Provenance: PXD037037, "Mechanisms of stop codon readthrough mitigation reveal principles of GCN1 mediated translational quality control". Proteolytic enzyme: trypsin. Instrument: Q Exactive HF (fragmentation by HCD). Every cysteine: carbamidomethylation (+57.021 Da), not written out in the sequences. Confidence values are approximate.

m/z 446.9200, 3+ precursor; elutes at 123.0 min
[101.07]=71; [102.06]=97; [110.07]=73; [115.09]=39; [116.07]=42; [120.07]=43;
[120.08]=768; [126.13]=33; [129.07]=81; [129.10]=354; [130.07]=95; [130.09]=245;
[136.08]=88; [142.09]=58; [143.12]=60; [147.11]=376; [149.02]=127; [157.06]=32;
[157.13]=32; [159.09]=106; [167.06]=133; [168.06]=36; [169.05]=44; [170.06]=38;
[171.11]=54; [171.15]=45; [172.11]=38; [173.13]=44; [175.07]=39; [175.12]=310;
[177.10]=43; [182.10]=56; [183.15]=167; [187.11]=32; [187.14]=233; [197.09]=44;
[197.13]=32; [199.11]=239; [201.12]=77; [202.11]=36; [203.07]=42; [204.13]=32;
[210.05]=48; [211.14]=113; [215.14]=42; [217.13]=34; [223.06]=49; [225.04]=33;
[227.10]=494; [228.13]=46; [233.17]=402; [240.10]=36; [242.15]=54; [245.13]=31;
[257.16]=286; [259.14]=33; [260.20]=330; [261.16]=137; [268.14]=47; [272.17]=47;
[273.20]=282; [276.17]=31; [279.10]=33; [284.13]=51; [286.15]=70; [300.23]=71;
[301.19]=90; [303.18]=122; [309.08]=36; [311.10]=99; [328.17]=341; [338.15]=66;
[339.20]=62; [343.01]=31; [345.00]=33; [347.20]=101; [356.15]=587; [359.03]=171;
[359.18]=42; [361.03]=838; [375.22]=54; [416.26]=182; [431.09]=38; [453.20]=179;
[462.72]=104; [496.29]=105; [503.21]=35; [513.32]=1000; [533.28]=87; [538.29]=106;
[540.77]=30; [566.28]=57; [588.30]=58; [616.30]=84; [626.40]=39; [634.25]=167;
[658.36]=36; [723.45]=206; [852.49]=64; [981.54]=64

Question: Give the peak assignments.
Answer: 175.12 -> y1 +R | 303.18 -> y2 +Q | 416.26 -> y3 +L | 513.32 -> y4 +P | 257.16 -> y4 2+ | 626.40 -> y5 +L | 723.45 -> y6 +P | 852.49 -> y7 +E | 981.54 -> y8 +E | 261.16 -> b2 +FL | 616.30 -> b5 +PEE | 286.15 -> y2-NH3 | 496.29 -> y4-NH3 | 233.17 -> a2 | 339.20 -> internal-PLQ | 356.15 -> internal-PEE | 453.20 -> internal-PEEP | 566.28 -> internal-PEEPL | 101.07 -> Q immonium | 102.06 -> E immonium | 120.08 -> F immonium

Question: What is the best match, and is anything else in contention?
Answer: FLPEEPLPLQR
Est. probability: 99%
Lower-ranked matches: none close